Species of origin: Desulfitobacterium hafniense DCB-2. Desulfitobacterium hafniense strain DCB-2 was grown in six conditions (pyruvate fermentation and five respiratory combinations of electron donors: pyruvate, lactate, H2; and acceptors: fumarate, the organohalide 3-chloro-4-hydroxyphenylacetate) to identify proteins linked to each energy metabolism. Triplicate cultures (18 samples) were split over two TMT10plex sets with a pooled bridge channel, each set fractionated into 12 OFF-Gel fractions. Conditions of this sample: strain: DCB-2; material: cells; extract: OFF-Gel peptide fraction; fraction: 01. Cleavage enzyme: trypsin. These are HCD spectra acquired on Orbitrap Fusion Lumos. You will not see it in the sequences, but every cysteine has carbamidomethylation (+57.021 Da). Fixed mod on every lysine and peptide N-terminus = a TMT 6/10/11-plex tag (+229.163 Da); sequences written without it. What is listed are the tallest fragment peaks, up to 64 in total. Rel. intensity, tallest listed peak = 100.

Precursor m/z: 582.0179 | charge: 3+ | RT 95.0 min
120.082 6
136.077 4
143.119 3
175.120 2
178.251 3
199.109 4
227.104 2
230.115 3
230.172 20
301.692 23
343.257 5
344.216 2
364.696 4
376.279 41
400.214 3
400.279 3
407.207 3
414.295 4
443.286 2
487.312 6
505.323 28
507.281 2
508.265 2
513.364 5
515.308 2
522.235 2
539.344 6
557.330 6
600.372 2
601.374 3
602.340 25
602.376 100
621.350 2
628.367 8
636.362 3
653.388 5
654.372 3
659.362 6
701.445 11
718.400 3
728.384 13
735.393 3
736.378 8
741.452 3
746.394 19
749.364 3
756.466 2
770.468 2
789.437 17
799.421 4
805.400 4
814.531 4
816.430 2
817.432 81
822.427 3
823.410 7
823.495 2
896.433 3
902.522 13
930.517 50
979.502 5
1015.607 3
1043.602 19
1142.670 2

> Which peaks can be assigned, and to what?
* 602.376 = y3
* 817.432 = b7
* 930.517 = b8
* 376.279 = y1
* 505.323 = y2
* 602.340 = b4
* 301.692 = y3^2
* 230.172 = cleaved tag
* 746.394 = b6
* 1043.602 = b9
* 789.437 = a7
* 728.384 = b6-H2O
* 902.522 = a8
* 701.445 = y4
* 487.312 = b3
* 659.362 = b5
* 343.257 = b1
* 199.109 = internal-PE-CO
* 799.421 = b7-H2O
* 814.531 = y5
* 718.400 = a6
* 1015.607 = a9
* 400.279 = b2
* 227.104 = internal-PE
* 1142.670 = b10

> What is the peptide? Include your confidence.
* LGSN[Deamidated]GSAILVPEK - 0.98

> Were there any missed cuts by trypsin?
No, none.

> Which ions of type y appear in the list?
y1, y2, y3, y4 and y5.

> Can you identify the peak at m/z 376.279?
The ion y1 gives the peak at m/z 376.279; it corresponds to the last residue (K), charge 1+.